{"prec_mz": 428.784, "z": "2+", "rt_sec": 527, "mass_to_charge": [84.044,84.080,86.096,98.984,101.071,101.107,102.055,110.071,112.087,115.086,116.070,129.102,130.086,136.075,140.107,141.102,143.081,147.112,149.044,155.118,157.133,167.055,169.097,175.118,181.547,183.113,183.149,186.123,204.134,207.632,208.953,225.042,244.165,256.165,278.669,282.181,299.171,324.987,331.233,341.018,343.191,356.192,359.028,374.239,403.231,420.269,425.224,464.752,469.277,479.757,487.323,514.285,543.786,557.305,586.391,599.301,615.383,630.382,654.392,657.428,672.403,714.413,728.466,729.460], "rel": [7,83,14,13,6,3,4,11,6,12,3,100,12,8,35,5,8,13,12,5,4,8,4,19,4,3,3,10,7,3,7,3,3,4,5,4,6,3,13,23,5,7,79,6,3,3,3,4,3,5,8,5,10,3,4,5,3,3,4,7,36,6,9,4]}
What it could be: {"KAAVGVK[+56.0262]K": 0.40}
Precursor neutral mass: 855.553 Da
Assignments: 84.080 -> immonium K-NH3 | 101.107 -> a1 | 129.102 -> y1-H2O | 130.086 -> y1-NH3 | 147.112 -> y1 | 183.113 -> b2-NH3 | 244.165 -> y4++ | 331.233 -> y2 | 420.269 -> p-NH3++ | 487.323 -> y4 | 586.391 -> y5 | 657.428 -> y6 | 728.466 -> y7

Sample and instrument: Species in the dataset: Escherichia coli and Homo sapiens. Sample details: strain: A549; material: cells; treatment: 4% formaldehyde fixation; dose: 1 mM labeling reagent; time: 30 min labeling; medium: Ham's F-12K with 10% FBS. The enzyme used for digestion was trypsin. Data were collected with HCD fragmentation on Orbitrap Eclipse.